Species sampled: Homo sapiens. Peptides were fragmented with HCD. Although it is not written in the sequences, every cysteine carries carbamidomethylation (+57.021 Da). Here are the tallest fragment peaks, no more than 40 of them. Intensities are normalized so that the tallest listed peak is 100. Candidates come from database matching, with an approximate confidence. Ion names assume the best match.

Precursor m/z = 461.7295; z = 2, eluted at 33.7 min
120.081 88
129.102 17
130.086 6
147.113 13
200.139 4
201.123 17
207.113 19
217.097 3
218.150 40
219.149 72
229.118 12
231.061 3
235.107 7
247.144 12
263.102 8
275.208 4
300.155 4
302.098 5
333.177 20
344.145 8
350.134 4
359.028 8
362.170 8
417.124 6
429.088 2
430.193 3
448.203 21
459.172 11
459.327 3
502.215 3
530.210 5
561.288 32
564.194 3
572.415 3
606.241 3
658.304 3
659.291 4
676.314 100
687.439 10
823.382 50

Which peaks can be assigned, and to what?
y1 147.113, y2 218.150, y3 333.177, y4 448.203, y5 561.288, y6 676.314, y7 823.382, b2 247.144, b3 362.170, y1-H2O 129.102, y1-NH3 130.086, y2-H2O 200.139, y2-NH3 201.123, y4-H2O 430.193, y6-H2O 658.304, y6-NH3 659.291, a2 219.149, int DI 229.118, int DD 231.061, int FD-CO 235.107, int FD 263.102, int DDA 302.098, int DID 344.145, int DIDD 459.172, imm F 120.081

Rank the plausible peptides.
VFDIDDAK
How sure: very strong

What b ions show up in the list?
b2 and b3.

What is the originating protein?
Multiple inositol polyphosphate phosphatase 1 (MINPP1, Q9UNW1), residues 304 to 311.

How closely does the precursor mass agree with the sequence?
Taking 461.7295 as the calculated m/z, the error equals +0.1 ppm.